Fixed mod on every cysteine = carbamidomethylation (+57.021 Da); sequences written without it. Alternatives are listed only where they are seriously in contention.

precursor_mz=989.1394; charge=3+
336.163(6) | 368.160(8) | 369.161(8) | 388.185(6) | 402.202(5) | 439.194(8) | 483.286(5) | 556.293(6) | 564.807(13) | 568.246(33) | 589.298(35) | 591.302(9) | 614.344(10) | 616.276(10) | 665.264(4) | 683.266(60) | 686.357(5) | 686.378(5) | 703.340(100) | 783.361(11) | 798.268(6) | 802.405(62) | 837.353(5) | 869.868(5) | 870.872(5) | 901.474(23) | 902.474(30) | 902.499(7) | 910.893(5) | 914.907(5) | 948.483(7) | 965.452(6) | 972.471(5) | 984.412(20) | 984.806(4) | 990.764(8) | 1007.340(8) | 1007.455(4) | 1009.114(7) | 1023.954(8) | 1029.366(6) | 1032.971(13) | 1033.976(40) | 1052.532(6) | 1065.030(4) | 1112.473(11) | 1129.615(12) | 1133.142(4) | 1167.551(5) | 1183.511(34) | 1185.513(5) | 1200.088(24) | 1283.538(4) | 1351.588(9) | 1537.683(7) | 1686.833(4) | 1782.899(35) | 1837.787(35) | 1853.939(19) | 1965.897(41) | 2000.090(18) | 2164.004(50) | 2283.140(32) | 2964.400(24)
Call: GFYAEDPGFQAPAADGSGVQVVVNPTSER
Certainty: very strong
Precursor mass error: +2.5 ppm
Bonds covered: 18 of 28
Protein match: Aconitate hydratase A (SAMN05444388_11334, A0A1M5U8C6)
Neutral mass: 2964.396 Da
Residues the ladder does not order: G1-Y3, P7-G8, P12-A13, A14-D15, S17-G18, P25-R29
Assignments: 589.30 [y5] | 703.34 [y6] | 802.41 [y7] | 901.47 [y8] | 564.81 [y10^2] | 614.34 [y11^2] | 686.36 [y13^2] | 1782.90 [y18] | 1853.94 [y19] | 1065.03 [y21^2] | 2283.14 [y23] | 368.16 [b3] | 439.19 [b4] | 568.25 [b5] | 683.27 [b6] | 837.35 [b8] | 984.41 [b9] | 1112.47 [b10] | 1183.51 [b11] | 1351.59 [b13] | 1537.68 [b15] | 1837.79 [b19] | 1965.90 [b20] | 2164.00 [b22] | 556.29 [y10-NH3^2] | 665.26 [b6-H2O]

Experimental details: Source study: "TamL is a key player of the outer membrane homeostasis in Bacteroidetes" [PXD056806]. The origin of the sample is Flavobacterium johnsoniae. Sample conditions: medium: CYE medium. Proteolysis: trypsin. Acquisition was done on timsTOF Pro.